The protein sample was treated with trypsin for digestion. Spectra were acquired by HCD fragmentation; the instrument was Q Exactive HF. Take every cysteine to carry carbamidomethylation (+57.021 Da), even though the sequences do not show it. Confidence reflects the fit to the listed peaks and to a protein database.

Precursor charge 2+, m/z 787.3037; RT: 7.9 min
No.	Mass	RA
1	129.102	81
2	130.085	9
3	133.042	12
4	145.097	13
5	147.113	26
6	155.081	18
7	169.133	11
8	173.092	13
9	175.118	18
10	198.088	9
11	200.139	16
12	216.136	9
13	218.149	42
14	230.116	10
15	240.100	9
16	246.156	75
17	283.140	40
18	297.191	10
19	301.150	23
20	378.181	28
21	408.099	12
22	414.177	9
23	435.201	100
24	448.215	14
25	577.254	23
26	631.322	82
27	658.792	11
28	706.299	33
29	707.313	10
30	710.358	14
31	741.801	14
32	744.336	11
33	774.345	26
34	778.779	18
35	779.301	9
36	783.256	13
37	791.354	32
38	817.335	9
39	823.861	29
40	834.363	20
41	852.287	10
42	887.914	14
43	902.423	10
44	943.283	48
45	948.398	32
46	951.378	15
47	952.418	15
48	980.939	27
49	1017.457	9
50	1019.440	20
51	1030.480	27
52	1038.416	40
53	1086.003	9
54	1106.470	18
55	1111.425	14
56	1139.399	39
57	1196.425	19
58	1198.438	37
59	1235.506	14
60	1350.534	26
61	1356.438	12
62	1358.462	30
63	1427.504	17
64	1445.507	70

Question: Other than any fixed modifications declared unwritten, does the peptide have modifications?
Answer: None.

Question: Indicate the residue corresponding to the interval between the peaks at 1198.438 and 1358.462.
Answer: Measured gap 160.024 versus residue mass 160.031: a match to cysteine (C) with carbamidomethylation.

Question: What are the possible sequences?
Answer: KSCCSCCPVGCAK (secure, 99%)

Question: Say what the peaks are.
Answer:
  435.201 y4
  631.322 y6
  129.102 y1-H2O
  1445.507 y12
  943.283 b7
  218.149 y2
  1038.416 y9
  1139.399 b9
  1198.438 y10
  791.354 y7
  1358.462 y11
  378.181 y3
  147.113 y1
  1196.425 b10
  778.779 precursor-NH3 2+
  1427.504 b12
  200.139 y2-H2O
  951.378 y8
  783.256 b6
  408.099 SCC internal
  1356.438 b11
  133.042 Imm-C(cam)
  414.177 CPVG internal
  130.085 y1-NH3
  216.136 b2
Probable second peptide in the scan: ATQVGEKPAKDESANQEESDAR/3 at m/z 787.37, with b2 173.092, y1 175.118, y2 246.156, b3 301.150, y4 448.215, y5 577.254, y6 706.299, y8 948.398, y9 1019.440, y10 1106.470, y11 1235.506, y12 1350.534